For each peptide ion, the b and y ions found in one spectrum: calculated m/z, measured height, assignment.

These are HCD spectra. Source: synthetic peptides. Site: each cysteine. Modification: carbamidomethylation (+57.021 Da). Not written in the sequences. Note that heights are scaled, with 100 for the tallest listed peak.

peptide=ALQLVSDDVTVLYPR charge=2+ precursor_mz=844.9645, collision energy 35
```
* 175.119 7 "y1"
* 185.128 25 "b2"
* 272.172 28 "y2"
* 313.187 100 "b3"
* 426.271 28 "b4"
* 435.235 25 "y3"
* 525.340 6 "b5"
* 548.319 15 "y4"
* 647.388 8 "y5"
* 748.435 14 "y6"
* 847.504 19 "y7"
* 962.531 16 "y8"
* 1077.557 15 "y9"
* 1164.589 82 "y10"
* 1263.658 43 "y11"
* 1376.742 22 "y12"
* 1504.801 2 "y13"
```

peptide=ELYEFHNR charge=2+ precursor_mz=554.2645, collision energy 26
```
* 175.119 7 "y1"
* 243.134 38 "b2"
* 287.148 7 "y4^2"
* 289.162 26 "y2"
* 351.670 9 "y5^2"
* 406.197 8 "b3"
* 426.221 42 "y3"
* 433.201 100 "y6^2"
* 489.743 27 "y7^2"
* 535.240 6 "b4"
* 573.289 69 "y4"
* 682.308 2 "b5"
* 702.332 58 "y5"
* 819.367 4 "b6"
* 865.395 78 "y6"
* 933.410 2 "b7"
* 978.479 2 "y7"
```

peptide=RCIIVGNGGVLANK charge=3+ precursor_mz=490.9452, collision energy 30
```
* 147.113 13 "y1"
* 215.615 3 "b3^2"
* 223.142 1 "y4^2"
* 261.156 18 "y2"
* 272.157 7 "b4^2"
* 272.676 2 "y5^2"
* 317.139 5 "b2"
* 321.691 2 "b5^2"
* 332.193 28 "y3"
* 350.202 3 "b6^2"
* 407.224 2 "b7^2"
* 430.223 43 "b3"
* 435.734 13 "b8^2"
* 445.277 54 "y4"
* 543.307 100 "b4"
* 601.367 17 "y6"
* 642.376 32 "b5"
* 658.388 28 "y7"
* 699.397 28 "b6"
* 772.431 8 "y8"
* 813.440 13 "b7"
* 829.453 24 "y9"
* 870.461 1 "b8"
* 927.483 11 "b9"
* 928.521 9 "y10"
* 1026.551 4 "b10"
```

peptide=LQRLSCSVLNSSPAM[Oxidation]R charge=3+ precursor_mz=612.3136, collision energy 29
```
* 175.119 14 "y1"
* 242.150 7 "b2"
* 245.626 20 "y4^2"
* 289.142 5 "y5^2"
* 379.703 5 "b6^2"
* 389.679 2 "y7^2"
* 393.191 5 "y3"
* 398.251 5 "b3"
* 423.219 20 "b7^2"
* 446.221 7 "y8^2"
* 472.753 30 "b8^2"
* 490.244 75 "y4"
* 511.335 5 "b4"
* 529.295 7 "b9^2"
* 577.276 45 "y5"
* 586.316 9 "b10^2"
* 598.367 5 "b5"
* 629.832 9 "b11^2"
* 664.308 59 "y6"
* 758.398 9 "b6"
* 778.351 95 "y7"
* 797.395 2 "y14^2"
* 845.430 45 "b7"
* 861.425 7 "y15^2"
* 891.435 45 "y8"
* 944.498 100 "b8"
* 990.504 2 "y9"
* 1057.582 30 "b9"
* 1077.536 5 "y10"
* 1171.625 5 "b10"
```

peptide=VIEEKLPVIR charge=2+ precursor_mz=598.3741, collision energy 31
```
* 175.119 13 "y1"
* 213.160 40 "b2"
* 288.203 3 "y2"
* 342.202 16 "b3"
* 363.255 6 "y6^2"
* 387.271 1 "y3"
* 427.777 6 "y7^2"
* 471.245 7 "b4"
* 484.324 87 "y4"
* 492.298 30 "y8^2"
* 548.840 42 "y9^2"
* 597.408 57 "y5"
* 599.340 6 "b5"
* 712.424 13 "b6"
* 725.503 42 "y6"
* 809.477 1 "b7"
* 854.546 49 "y7"
* 983.588 100 "y8"
* 1096.672 3 "y9"
```

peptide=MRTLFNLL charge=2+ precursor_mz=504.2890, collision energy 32
```
* 132.102 15 "y1"
* 245.186 7 "y2"
* 288.149 3 "b2"
* 325.178 2 "b5^2"
* 382.200 3 "b6^2"
* 389.197 2 "b3"
* 438.742 3 "b7^2"
* 502.281 21 "b4"
* 649.349 26 "b5"
* 763.392 100 "b6"
* 876.476 19 "b7"
```

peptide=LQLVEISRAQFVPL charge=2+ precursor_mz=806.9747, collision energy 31
```
* 229.155 100 "y2"
* 242.150 31 "b2"
* 328.223 4 "y3"
* 355.234 13 "b3"
* 454.302 2 "b4"
* 569.833 5 "b10^2"
* 583.345 3 "b5"
* 643.367 4 "b11^2"
* 917.520 6 "y8"
* 939.562 3 "b8"
* 1010.599 4 "b9"
* 1030.604 8 "y9"
* 1138.658 7 "b10"
* 1159.647 11 "y10"
* 1258.715 11 "y11"
* 1285.726 17 "b11"
* 1371.799 10 "y12"
* 1384.795 47 "b12"
```

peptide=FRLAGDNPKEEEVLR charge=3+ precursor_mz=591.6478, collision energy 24
```
* 500.277 67 "y8^2"
* 557.299 50 "y9^2"
* 564.793 17 "b10^2"
* 645.357 17 "y5"
* 660.346 33 "b6"
* 774.399 100 "y6"
```